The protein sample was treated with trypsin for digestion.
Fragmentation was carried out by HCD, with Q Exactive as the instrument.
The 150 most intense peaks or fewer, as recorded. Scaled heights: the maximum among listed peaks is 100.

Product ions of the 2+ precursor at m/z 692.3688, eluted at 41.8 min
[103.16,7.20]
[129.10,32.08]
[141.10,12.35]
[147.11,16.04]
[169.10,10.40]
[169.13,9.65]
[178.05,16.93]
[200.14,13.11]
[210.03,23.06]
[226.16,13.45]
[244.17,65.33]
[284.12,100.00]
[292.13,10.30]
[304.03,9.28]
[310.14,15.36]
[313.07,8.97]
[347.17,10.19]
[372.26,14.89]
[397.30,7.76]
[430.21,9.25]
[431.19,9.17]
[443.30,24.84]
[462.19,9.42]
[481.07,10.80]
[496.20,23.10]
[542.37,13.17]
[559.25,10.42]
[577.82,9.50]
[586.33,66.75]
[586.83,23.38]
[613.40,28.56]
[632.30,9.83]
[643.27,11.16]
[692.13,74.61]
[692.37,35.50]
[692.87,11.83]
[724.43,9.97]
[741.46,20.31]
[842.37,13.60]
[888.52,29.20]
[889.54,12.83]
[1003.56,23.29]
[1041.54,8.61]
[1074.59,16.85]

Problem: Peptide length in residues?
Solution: 13 residues in total.

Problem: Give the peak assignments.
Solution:
- y1-H2O, 129.10
- int PA-CO, 141.10
- y1, 147.11
- int PA, 169.10
- int AK, 200.14
- y2-H2O, 226.16
- y2, 244.17
- int PAD, 284.12
- b3-H2O, 292.13
- b3, 310.14
- int FQA, 347.17
- y3, 372.26
- y4, 443.30
- b5, 496.20
- y5, 542.37
- int PADFQ, 559.25
- y11-NH3++, 577.82
- y11++, 586.33
- y11++ 13C, 586.83
- y6, 613.40
- b6, 643.27
- precursor++, 692.37
- precursor++ 13C, 692.87
- y7-NH3, 724.43
- y7, 741.46
- b8, 842.37
- y8, 888.52
- y9, 1003.56
- y10, 1074.59

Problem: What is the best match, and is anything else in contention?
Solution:
* (-17.03)-QTPADFQAVAKPK 99%

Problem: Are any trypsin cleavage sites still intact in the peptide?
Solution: The peptide contains none.

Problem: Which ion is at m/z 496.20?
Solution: That's b5 at m/z 496.20, in other words the first 5 residues (QTPAD), charge 1+.